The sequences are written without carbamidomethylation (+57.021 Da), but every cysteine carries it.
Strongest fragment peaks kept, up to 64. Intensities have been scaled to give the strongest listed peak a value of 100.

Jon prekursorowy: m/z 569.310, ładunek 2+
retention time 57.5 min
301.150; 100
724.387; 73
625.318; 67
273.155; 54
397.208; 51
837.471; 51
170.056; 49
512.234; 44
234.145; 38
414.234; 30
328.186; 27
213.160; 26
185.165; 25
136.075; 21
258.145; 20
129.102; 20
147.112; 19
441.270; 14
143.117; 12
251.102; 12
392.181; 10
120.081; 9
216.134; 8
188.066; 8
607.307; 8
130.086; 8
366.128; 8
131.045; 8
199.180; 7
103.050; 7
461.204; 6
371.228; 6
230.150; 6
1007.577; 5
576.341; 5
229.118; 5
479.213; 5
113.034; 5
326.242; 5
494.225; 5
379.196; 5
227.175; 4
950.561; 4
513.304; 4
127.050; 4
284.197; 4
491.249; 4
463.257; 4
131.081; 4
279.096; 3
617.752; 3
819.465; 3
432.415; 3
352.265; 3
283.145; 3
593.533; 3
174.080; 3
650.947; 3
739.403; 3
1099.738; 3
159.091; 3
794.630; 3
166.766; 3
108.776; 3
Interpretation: [Carbamyl]-SGLLVLDYSK - secure
Chemical formula: C51H84N12O17 | Calculated mass: 1136.6077 Da | Cleavages seen: 9 of 9 | Source protein: Carbamoyl-phosphate synthase [ammonia], mitochondrial (CPS1, P31327) | Order not shown by the fragments: none
Marked peaks:
| m/z | ion |
|---|---|
| 103.050 | a(1) |
| 129.102 | y(1)-H2O |
| 130.086 | y(1)-NH3 |
| 131.045 | b(1) |
| 136.075 | immonium Y |
| 147.112 | y(1) |
| 170.056 | b(2)-H2O |
| 185.165 | int. LV-CO |
| 188.066 | b(2) |
| 199.180 | int. LL-CO |
| 213.160 | int. LV |
| 216.134 | y(2)-H2O |
| 227.175 | int. LL |
| 229.118 | int. LD |
| 234.145 | y(2) |
| 251.102 | int. YS |
| 273.155 | a(3) |
| 279.096 | int. DY |
| 284.197 | int. GLL |
| 301.150 | b(3) |
| 326.242 | int. LLV |
| 328.186 | int. VLD |
| 366.128 | int. DYS |
| 379.196 | y(3)-H2O |
| 392.181 | int. LDY |
| 397.208 | y(3) |
| 414.234 | b(4) |
| 441.270 | int. LVLD |
| 479.213 | int. LDYS |
| 491.249 | int. VLDY |
| 494.225 | y(4)-H2O |
| 512.234 | y(4) |
| 513.304 | b(5) |
| 607.307 | y(5)-H2O |
| 625.318 | y(5) |
| 724.387 | y(6) |
| 819.465 | y(7)-H2O |
| 837.471 | y(7) |
| 950.561 | y(8) |
| 1007.577 | y(9) |

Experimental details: The origin of the sample is Homo sapiens. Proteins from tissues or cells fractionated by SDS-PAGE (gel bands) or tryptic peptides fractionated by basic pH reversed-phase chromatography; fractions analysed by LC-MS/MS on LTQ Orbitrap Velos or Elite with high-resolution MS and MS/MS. Experimental condition: clinical group: histologically normal; time: adult; material: liver; extract: basic reversed-phase peptide fractionation; method: basic reversed-phase fractionation, LTQ Orbitrap Velos; fraction: 19. Tandem mass spectra were obtained by HCD.